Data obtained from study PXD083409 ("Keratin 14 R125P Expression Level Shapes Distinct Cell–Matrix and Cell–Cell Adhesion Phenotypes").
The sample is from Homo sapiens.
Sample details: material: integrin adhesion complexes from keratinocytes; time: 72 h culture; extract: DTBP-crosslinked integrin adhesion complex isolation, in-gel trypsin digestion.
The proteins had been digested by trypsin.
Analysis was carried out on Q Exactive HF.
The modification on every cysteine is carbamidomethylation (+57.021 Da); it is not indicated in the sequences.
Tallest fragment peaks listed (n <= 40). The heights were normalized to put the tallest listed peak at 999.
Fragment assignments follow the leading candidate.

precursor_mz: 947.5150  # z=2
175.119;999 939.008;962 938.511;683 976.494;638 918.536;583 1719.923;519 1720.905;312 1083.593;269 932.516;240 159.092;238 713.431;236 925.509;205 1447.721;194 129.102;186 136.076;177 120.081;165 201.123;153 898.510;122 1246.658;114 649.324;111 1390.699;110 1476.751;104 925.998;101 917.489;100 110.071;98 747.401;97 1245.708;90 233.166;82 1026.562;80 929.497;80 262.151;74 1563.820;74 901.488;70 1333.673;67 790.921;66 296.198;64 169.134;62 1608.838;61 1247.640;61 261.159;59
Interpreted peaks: 175.119 y1 +R, 918.536 y8, 1245.708 y11 +VLD, 747.401 y13++ +PE[Cation:Na], 790.921 y14++ +S, 201.123 b2 +LS, 649.324 b6, 976.494 b9 +VLD, 1719.923 b16, 1476.751 y13-NH3, 1563.820 y14-NH3, 296.198 b3-H2O, 938.511 precursor-H2O++, 939.008 precursor-NH3++
Candidate peptides: {"LSLSPEVLDLTSNSLKR, carrying a sodium ion in place of a proton (+21.982 Da) at an undetermined site": 0.40}